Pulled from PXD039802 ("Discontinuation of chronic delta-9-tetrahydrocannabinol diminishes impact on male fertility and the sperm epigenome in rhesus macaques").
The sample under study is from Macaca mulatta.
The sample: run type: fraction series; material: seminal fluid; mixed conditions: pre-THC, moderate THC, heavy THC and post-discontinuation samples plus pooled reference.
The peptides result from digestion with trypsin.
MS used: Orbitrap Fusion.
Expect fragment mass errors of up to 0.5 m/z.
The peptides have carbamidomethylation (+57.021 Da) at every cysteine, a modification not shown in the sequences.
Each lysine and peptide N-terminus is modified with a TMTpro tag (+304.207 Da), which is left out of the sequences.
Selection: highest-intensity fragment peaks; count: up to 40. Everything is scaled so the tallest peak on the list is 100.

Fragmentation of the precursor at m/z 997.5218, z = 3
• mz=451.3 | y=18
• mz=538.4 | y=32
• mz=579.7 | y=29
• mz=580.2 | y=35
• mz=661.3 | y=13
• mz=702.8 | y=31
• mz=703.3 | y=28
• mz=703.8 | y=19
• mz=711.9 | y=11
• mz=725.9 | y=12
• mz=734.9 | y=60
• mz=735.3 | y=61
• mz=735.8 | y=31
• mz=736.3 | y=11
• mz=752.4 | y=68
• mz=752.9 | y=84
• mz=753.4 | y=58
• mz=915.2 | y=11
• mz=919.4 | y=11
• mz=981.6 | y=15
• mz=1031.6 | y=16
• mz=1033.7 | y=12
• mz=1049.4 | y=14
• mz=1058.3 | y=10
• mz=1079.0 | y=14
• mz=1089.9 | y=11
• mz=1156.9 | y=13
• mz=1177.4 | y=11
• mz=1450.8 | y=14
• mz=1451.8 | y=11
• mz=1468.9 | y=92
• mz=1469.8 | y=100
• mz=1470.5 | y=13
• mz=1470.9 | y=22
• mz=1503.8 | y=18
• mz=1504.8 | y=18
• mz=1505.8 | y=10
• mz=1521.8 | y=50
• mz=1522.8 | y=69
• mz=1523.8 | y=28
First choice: AFCSFQIYTVPWQGTM[Oxidation]TLSK picked at isotope +1
Confidence: tentative
Peak assignments: y1 at 451.3, y2 at 538.4, b8++ at 661.3, b9++ at 711.9, y10-H2O++ at 725.9, y10++ at 735.3, y4 at 752.4, y10 at 1468.9, y10 M+1 at 1469.8, b10-H2O at 1503.8, b10-NH3 at 1504.8, b10-NH3 M+1 at 1505.8, b10 at 1521.8